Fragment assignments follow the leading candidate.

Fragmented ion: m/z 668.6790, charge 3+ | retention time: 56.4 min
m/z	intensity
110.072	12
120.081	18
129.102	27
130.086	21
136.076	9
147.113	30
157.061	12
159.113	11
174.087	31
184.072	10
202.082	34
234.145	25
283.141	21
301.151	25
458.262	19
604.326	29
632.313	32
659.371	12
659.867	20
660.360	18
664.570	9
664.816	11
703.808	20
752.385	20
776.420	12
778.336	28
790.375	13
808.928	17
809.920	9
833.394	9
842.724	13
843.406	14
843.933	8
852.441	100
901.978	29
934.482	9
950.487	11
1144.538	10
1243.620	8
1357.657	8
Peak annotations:
m/z 129.102: y1-H2O
m/z 130.086: y1-NH3
m/z 147.113: y1
m/z 174.087: a2
m/z 184.072: b2-H2O
m/z 202.082: b2
m/z 234.145: y2
m/z 283.141: b3-H2O
m/z 301.151: b3
m/z 752.385: y14²⁺
m/z 776.420: y7
m/z 808.928: y15²⁺
m/z 843.933: y16-NH3²⁺
m/z 852.441: y16²⁺
m/z 901.978: y17²⁺
m/z 934.482: y9
Possible sequences:
#1 NSVSINRPAMSASEVNISK | strong
PTMs: none; Precursor error: +2.3 ppm; Bond coverage: 8 of 18; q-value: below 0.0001; From protein: Triacylglycerol hydrolase DDHD2 (Ddhd2, Q80Y98); Residues: 446-464; Organism: Mus musculus; Observed mass: 2003.015 Da

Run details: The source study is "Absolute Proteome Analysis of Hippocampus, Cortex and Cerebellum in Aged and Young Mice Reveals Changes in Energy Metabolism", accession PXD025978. The biological material was derived from Mus musculus. Sample details: strain: C57BL/10J; extract: SDS lysate, MED FASP LysC and trypsin digest. Enzyme: trypsin. Spectra were acquired by HCD fragmentation; the instrument was Q Exactive HF.